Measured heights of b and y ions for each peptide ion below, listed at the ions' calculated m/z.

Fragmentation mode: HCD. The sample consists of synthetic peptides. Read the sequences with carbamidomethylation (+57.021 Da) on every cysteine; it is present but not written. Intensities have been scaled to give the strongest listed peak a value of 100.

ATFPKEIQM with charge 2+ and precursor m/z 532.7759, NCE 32
150.058: 70 = y1
173.092: 35 = b2
278.117: 8 = y2
373.199: 9 = y6²⁺
446.733: 7 = y7²⁺
545.308: 5 = b5
648.339: 8 = y5
674.351: 31 = b6
745.391: 100 = y6
787.435: 35 = b7
892.460: 22 = y7
915.493: 10 = b8

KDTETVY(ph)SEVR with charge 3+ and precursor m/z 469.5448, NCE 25
173.092: 1 = b3²⁺
175.119: 10 = y1
244.129: 3 = b2
245.635: 4 = y4²⁺
274.187: 14 = y2
288.137: 1 = b5²⁺
345.177: 4 = b3
367.149: 4 = y5²⁺
403.230: 11 = y3
416.684: 16 = y6²⁺
467.208: 4 = y7²⁺
474.219: 8 = b4
490.262: 43 = y4
575.267: 43 = b5
674.336: 23 = b6
733.292: 100 = y5
832.360: 5 = y6

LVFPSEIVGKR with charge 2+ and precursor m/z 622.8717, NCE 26
175.119: 2 = y1
213.160: 30 = b2
360.235: 11 = y3
394.735: 1 = y7²⁺
443.261: 41 = y8²⁺
459.304: 2 = y4
516.795: 100 = y9²⁺
566.330: 5 = y10²⁺
572.388: 2 = y5
701.430: 2 = y6
788.462: 6 = y7
885.515: 64 = y8
1032.584: 24 = y9

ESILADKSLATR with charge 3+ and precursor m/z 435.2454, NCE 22
175.119: 6 = y1
217.082: 3 = b2
276.167: 3 = y2
338.211: 4 = y6²⁺
347.204: 20 = y3
395.725: 16 = y7²⁺
431.243: 100 = y8²⁺
460.288: 6 = y4
487.785: 61 = y9²⁺
544.327: 14 = y10²⁺
547.320: 10 = y5
587.843: 6 = y11²⁺
861.479: 1 = y8

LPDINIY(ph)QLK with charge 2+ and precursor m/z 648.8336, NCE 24
147.113: 5 = y1
211.144: 6 = b2
260.197: 3 = y2
326.171: 12 = b3
429.710: 1 = y6²⁺
439.255: 7 = b4
543.765: 2 = y8²⁺
553.298: 5 = b5
592.292: 100 = y9²⁺
631.285: 10 = y4
666.382: 4 = b6
744.369: 6 = y5
858.412: 23 = y6
909.412: 1 = b7
971.496: 8 = y7
1037.470: 5 = b8
1086.523: 15 = y8
1150.554: 4 = b9
1183.576: 6 = y9

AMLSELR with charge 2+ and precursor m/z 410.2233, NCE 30
175.119: 14 = y1
203.085: 24 = b2
288.203: 25 = y2
309.184: 1 = y5²⁺
417.246: 6 = y3
504.278: 56 = y4
617.362: 100 = y5
748.402: 5 = y6

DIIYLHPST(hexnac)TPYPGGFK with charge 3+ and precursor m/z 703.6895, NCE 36
147.113: 7 = y1
229.118: 33 = b2
294.181: 8 = y2
342.202: 39 = b3
351.203: 7 = y3
408.224: 5 = y4
505.277: 100 = y5
618.350: 7 = b5
668.340: 5 = y6
755.409: 10 = b6
765.393: 27 = y7
866.441: 4 = y8